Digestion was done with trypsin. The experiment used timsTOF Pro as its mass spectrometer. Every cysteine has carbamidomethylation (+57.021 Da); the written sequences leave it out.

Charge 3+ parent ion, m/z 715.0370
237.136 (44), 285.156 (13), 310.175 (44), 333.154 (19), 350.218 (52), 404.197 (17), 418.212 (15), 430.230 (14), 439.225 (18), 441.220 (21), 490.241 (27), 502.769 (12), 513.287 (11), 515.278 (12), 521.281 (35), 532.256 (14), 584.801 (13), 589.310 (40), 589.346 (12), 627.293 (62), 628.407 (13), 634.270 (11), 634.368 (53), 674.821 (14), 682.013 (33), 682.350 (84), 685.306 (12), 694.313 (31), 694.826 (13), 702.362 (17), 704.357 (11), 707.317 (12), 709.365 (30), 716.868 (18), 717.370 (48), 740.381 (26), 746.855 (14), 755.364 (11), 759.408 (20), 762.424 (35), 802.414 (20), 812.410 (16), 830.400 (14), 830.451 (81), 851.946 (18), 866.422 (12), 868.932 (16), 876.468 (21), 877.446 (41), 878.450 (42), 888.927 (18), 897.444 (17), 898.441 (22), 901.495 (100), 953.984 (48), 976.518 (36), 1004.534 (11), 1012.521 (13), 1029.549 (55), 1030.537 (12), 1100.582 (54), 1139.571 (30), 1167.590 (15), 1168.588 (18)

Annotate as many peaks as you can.
310.175 -> y2, 441.220 -> y3, 627.293 -> y4, 740.381 -> y5, 877.446 -> y6, 439.225 -> y6^2, 868.932 -> y13^2, 897.444 -> y14^2, 953.984 -> y15^2, 682.013 -> y16^3, 237.136 -> b2, 350.218 -> b3, 521.281 -> b5, 702.362 -> b12^2, 851.946 -> b14^2, 888.927 -> y14-NH3^2, 709.365 -> parent-NH3^3, 285.156 -> int(IGN), 878.450 -> y6 iso1

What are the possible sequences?
  VHIGNVQNQYIHIWMYK (0.99)